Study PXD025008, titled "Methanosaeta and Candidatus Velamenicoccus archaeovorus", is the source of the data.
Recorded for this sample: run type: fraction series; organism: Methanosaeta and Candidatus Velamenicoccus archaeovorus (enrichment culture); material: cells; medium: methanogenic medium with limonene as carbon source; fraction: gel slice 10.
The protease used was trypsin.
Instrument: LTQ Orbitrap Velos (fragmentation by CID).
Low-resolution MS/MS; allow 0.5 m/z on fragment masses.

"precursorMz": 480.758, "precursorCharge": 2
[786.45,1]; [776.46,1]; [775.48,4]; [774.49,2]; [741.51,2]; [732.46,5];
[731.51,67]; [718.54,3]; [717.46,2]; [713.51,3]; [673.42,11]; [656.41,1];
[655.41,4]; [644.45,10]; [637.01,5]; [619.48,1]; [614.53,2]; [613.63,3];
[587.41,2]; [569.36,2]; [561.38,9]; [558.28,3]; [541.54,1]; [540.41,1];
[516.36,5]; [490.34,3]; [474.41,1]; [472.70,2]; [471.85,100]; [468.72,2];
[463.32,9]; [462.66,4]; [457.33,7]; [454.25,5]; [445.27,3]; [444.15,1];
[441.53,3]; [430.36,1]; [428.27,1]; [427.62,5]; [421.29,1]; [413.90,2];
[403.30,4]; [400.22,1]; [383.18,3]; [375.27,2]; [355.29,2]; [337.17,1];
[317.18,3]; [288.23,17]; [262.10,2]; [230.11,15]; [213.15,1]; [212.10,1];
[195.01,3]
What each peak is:
230.11 → b2+
288.23 → y2+
317.18 → b3+
403.30 → y3+
445.27 → b5+
471.85 → parent-H2O++
516.36 → y4+
558.28 → b6+
587.41 → y5+
644.45 → y6+
655.41 → b7-H2O+
673.42 → b7+
713.51 → y7-H2O+
731.51 → y7+
732.46 → y7+ isotope
Rank 1: TQSGAIDIR
Estimated probability: 99%
Other possibilities: none found
Modifications: none
Chemical formula: C39H69N13O15
Matched intensity: 71%
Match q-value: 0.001
Observed mass: 959.501 Da
Order not fixed by the main ion series: T1-Q2, I8-R9